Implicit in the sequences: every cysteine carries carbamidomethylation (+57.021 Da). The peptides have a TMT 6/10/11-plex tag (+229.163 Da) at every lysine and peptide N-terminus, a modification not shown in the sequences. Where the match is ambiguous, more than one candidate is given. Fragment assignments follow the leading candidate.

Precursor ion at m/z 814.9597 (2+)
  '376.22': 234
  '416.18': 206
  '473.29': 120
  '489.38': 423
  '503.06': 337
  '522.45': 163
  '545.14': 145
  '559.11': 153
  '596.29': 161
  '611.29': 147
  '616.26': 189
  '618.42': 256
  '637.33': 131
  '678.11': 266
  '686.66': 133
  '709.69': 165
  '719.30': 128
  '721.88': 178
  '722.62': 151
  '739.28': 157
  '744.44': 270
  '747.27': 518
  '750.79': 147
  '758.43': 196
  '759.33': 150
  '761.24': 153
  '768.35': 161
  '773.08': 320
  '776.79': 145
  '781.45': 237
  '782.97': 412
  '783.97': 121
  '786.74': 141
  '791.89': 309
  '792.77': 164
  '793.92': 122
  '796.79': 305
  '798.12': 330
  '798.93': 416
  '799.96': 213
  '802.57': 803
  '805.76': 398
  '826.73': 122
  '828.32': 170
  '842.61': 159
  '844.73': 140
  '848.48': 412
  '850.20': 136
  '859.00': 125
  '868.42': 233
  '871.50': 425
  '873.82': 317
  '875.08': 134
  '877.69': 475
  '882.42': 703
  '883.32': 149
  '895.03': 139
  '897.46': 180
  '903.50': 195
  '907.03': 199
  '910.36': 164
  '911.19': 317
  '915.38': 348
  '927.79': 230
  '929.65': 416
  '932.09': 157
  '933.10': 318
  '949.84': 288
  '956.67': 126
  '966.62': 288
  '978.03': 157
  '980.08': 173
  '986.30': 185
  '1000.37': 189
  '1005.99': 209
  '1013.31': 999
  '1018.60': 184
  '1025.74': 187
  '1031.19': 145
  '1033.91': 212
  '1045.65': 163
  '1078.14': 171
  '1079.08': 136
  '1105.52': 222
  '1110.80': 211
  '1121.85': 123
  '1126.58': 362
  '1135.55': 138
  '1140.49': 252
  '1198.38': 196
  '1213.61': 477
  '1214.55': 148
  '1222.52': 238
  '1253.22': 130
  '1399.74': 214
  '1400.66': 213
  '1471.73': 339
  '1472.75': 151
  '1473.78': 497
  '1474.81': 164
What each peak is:
376.22: y1
489.38: y2
618.42: y3
781.45: y4
882.42: y5
1013.31: y6
1126.58: y7
1213.61: y8
416.18: b1
503.06: b2
616.26: b3
747.27: b4
848.48: b5
1140.49: b7
805.76: prec-H2O^2
883.32: y5 iso1
1214.55: y8 iso1
Rank 1: WSIMTYELK
Confidence in the match: very strong
Also possible: none
Calculated mass: 1627.9049 Da; Precursor error: -0.1 ppm; Matched intensity: 26%; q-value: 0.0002; Protein match: Diacylglycerol kinase eta (DGKH, Q86XP1); Organism: Homo sapiens; Precursor neutral mass: 1627.905 Da; Order not shown by the fragments: none

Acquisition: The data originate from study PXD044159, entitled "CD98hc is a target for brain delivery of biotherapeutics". Source species: Homo sapiens. The digest was prepared with trypsin. Fragmentation: CID; instrument: Orbitrap Fusion. Fragments were measured at unit resolution, so match them within 0.5 m/z.